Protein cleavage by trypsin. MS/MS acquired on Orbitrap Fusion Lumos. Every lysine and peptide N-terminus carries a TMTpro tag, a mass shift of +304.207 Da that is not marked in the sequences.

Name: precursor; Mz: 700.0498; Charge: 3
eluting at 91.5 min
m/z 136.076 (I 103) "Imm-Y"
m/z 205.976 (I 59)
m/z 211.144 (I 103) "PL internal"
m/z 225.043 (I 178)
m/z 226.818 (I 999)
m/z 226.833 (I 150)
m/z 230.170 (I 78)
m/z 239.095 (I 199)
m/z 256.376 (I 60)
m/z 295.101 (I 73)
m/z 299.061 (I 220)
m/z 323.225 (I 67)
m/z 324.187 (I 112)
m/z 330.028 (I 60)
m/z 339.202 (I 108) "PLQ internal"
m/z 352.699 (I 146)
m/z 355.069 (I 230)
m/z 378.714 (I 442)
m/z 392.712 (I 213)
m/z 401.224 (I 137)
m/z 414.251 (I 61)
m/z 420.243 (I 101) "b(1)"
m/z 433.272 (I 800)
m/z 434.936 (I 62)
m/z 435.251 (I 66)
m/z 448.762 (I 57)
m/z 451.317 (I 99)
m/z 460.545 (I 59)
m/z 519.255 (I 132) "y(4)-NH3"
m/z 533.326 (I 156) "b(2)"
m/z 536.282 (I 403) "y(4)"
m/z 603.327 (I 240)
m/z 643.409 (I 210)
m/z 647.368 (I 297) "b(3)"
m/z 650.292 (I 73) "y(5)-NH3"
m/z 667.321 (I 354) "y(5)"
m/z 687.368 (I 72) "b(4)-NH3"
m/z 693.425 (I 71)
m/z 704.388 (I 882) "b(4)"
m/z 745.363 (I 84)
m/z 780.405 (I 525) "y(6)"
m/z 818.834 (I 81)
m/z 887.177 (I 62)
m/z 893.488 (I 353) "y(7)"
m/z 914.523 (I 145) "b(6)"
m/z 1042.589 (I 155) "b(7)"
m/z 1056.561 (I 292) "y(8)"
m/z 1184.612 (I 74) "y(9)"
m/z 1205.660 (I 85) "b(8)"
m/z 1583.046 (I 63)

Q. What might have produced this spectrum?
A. DLNGPLQYLLMPTYR [99%]

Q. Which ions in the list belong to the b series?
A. b1, b2, b3, b4, b6, b7 and b8.

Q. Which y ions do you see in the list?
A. y4, y5, y6, y7, y8 and y9.

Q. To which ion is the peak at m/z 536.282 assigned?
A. For m/z 536.282, the assignment is y(4): the last 4 residues (PTYR), charge 1+.